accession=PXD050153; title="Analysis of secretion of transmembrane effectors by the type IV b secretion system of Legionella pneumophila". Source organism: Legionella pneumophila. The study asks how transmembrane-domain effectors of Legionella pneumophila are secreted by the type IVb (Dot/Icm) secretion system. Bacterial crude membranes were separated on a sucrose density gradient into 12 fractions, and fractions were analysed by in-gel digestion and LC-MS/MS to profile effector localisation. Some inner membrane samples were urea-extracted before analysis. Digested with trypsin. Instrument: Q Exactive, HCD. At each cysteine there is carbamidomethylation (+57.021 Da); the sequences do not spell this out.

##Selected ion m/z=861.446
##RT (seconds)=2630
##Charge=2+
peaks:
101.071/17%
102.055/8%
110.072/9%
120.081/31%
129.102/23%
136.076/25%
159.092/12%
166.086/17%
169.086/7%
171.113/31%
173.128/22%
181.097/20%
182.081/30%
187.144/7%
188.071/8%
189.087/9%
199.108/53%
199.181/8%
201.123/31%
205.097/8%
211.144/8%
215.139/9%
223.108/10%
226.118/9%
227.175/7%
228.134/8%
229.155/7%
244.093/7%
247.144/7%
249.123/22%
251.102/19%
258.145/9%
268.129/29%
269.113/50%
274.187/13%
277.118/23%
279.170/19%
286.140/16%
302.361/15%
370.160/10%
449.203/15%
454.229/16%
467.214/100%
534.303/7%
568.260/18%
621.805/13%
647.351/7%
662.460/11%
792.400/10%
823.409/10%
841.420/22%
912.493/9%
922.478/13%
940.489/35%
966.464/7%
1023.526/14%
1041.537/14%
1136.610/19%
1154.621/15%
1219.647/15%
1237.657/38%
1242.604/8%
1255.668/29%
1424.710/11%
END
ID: EFLSNLHVTLTPTSY, probability 99%
Modifications: none
Elemental formula: C79H120N18O25
Theoretical neutral mass: 1720.8672 Da
Intensity explained: 72%
Bond coverage: 9 of 14
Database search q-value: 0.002
Neutral mass: 1720.877 Da
Order taken from the database: E1-F2, L3-H7
Ions assigned:
m/z 182.081: y(1)
m/z 269.113: y(2)
m/z 370.160: y(3)
m/z 467.214: y(4)
m/z 568.260: y(5)
m/z 277.118: b(2)
m/z 841.420: b(7)
m/z 940.489: b(8)
m/z 1041.537: b(9)
m/z 1154.621: b(10)
m/z 1255.668: b(11)
m/z 251.102: y(2)-H2O
m/z 449.203: y(4)-H2O
m/z 823.409: b(7)-H2O
m/z 922.478: b(8)-H2O
m/z 1023.526: b(9)-H2O
m/z 1136.610: b(10)-H2O
m/z 1237.657: b(11)-H2O
m/z 102.055: a(1)
m/z 249.123: a(2)
m/z 912.493: a(8)
m/z 171.113: internal TP-CO
m/z 173.128: internal LS-CO
m/z 181.097: internal TP-H2O
m/z 187.144: internal TL-CO
m/z 189.087: internal TS
m/z 199.108: internal TP
m/z 201.123: internal LS
m/z 215.139: internal TL
m/z 228.134: internal NL
m/z 268.129: internal PTS-H2O
m/z 286.140: internal PTS
m/z 110.072: imm(H)
m/z 120.081: imm(F)
m/z 136.076: imm(Y)